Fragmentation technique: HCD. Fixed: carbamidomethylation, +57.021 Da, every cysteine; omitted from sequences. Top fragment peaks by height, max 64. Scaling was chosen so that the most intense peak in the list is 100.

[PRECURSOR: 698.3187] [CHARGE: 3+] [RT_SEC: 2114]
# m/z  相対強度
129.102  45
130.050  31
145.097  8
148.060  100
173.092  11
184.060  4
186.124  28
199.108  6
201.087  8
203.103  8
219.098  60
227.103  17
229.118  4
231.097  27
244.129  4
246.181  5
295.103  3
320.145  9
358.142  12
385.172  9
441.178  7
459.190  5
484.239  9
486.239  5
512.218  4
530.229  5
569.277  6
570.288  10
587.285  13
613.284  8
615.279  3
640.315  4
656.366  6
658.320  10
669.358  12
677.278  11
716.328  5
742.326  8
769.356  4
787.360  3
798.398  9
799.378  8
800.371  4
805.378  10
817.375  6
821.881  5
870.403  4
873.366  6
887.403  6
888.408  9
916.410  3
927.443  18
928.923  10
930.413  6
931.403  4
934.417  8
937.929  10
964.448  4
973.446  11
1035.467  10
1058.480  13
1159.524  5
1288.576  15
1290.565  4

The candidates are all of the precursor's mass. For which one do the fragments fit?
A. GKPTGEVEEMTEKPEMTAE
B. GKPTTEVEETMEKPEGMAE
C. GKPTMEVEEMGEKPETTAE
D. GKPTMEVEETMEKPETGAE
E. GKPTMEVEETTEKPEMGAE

GKPTGEVEEMTEKPEMTAE (A). b and y ions with a match: 19 for A, 6 for B, 7 for C, 5 for D and 5 for E.

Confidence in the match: 99%
Interpreted peaks:
* 148.060 = y1
* 219.098 = y2
* 130.050 = y1-H2O
* 186.124 = b2
* 231.097 = internal TE
* 927.443 = b9
* 227.103 = internal PE
* 1288.576 = b12
* 1058.480 = b10
* 669.358 = b7
* 358.142 = internal PEM
* 173.092 = internal TA
* 677.278 = y6
* 973.446 = b18++
* 937.929 = b17++
* 928.923 = b17-H2O++
* 805.378 = y7
* 1035.467 = y9
* 570.288 = b6
* 798.398 = b8
* 320.145 = y3
* 484.239 = internal EKPE
* 385.172 = internal PTGE
* 145.097 = internal TA-CO
* 201.087 = y2-H2O
* 613.284 = internal PTGEVE
* 934.417 = y8
* 203.103 = internal TE-CO
* 887.403 = b16++
* 199.108 = internal PT
* 821.881 = b15++
* 530.229 = internal PEMTA
* 1159.524 = b11
* 486.239 = internal KPEM
* 459.190 = internal PEMT
* 229.118 = internal EV
* 964.448 = b18-H2O++
* 916.410 = y8-H2O
* 787.360 = y7-H2O